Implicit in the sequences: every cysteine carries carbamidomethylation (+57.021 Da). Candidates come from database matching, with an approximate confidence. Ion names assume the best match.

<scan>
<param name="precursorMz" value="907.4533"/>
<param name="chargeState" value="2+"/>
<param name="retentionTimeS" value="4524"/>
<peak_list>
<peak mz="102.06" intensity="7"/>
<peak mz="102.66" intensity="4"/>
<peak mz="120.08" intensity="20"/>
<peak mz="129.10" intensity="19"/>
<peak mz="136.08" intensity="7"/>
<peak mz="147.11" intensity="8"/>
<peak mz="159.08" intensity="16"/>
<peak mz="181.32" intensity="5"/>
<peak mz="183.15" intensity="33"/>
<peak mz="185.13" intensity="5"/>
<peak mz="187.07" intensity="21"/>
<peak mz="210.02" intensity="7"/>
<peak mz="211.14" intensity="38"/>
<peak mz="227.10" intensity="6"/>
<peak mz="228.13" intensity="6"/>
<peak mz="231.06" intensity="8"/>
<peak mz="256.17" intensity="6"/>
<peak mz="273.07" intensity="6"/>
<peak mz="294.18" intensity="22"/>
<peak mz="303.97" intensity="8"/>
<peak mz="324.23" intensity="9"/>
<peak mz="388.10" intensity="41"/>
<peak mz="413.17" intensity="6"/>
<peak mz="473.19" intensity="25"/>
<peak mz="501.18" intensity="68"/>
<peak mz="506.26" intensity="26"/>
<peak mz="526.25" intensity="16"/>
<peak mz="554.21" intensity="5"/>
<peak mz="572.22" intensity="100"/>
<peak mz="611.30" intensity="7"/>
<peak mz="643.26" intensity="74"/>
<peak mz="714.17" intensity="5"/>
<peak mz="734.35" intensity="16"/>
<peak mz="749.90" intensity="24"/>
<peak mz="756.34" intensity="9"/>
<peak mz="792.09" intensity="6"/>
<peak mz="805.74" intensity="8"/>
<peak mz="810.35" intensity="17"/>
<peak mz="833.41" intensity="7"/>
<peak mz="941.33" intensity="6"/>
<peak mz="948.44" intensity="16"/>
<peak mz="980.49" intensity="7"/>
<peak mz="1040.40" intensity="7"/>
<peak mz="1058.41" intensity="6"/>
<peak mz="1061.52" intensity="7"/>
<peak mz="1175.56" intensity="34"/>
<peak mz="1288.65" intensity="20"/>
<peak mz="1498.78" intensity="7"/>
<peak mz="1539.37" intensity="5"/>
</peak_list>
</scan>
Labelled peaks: y1 = 147.11 | y2 = 294.18 | y4 = 506.26 | y6 = 734.35 | y7 = 833.41 | y8 = 948.44 | y9 = 1061.52 | y10 = 1175.56 | y11 = 1288.65 | y13 = 1498.78 | y13^2+ = 749.90 | b2 = 187.07 | b4 = 413.17 | b5 = 526.25 | y1-H2O = 129.10 | a2 = 159.08 | int(PLI) = 324.23 | imm. E = 102.06 | imm. F = 120.08
Likeliest peptide: N(+0.98)AEPLINLDVNNPDFK, probability 98%
Modified residues: deamidation on N1
Theoretical neutral mass: 1812.8894 Da
Precursor mass error: +1.5 ppm
Share of listed intensity explained: 36%
Neutral mass: 1812.892 Da

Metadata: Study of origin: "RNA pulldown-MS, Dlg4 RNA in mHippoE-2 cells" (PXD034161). Origin (species): Mus musculus. The study seeks RNA-binding proteins that prefer m6A-modified RNA, using a biotinylated RNA bait from a known m6A site in the Dlg4 (PSD-95) mRNA 3'-UTR. Lysates of a mouse hippocampal cell line were pulled down with m6A-RNA, unmodified A-RNA or no RNA, and the eluates were compared by proteomics. Protein cleavage by trypsin. The instrument in this experiment was Q Exactive HF.